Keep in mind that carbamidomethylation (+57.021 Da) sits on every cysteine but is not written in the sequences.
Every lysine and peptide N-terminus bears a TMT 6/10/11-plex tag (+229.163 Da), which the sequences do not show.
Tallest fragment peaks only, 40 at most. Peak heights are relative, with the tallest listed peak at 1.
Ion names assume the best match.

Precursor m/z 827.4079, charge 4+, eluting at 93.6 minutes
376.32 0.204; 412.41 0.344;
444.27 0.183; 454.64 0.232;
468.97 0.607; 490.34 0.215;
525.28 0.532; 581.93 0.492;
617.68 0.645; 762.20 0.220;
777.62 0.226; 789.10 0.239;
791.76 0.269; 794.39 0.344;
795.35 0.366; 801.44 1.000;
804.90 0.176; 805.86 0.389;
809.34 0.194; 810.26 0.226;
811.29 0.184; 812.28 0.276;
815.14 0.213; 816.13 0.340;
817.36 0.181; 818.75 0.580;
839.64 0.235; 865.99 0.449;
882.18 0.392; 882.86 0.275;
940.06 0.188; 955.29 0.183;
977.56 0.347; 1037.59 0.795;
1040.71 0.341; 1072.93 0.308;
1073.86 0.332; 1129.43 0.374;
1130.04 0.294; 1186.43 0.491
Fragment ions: 762.20 [y8], 865.99 [y16(2+)], 1037.59 [y19(2+)], 1072.93 [y20(2+)], 1129.43 [y21(2+)], 1186.43 [y22(2+)], 444.27 [b2], 412.41 [b6(2+)], 468.97 [b7(2+)], 525.28 [b8(2+)], 581.93 [b9(2+)], 617.68 [b10(2+)], 789.10 [b13(2+)], 816.13 [y15(2+) or b20(3+)], 955.29 [y27(3+) or b16-H2O(2+)]
Peptide matches:
1) VDAHGNILLAPMDVHNEM[+15.9949]NEVAGSVGDTR: 85%
2) VDAHGNILLAPM[+15.9949]DVHNEMNEVAGSVGDTR: 5%
Mods: oxidation on M18 | Chemical formula: C135[13C]4H225N40[15N]O48S2 | Theoretical neutral mass: 3305.5972 Da | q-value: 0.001 | Precursor neutral mass: 3305.602 Da | Residues the ladder does not order: V1-D2, A3-N6, P11-D13, V14-V21, A22-R29

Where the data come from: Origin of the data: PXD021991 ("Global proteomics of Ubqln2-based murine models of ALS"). Organisms in this study: Homo sapiens and Mus musculus. Conditions of this sample: material: hippocampus; tmt channels: Ubqln2 knockout and wild type littermates mixed; method: TMT10-plex SPS-MS3, Orbitrap Fusion; fraction: 2. Digestion protease: trypsin. The technique used to fragment the peptides was CID. The fragment scans are low resolution (about ±0.5 m/z).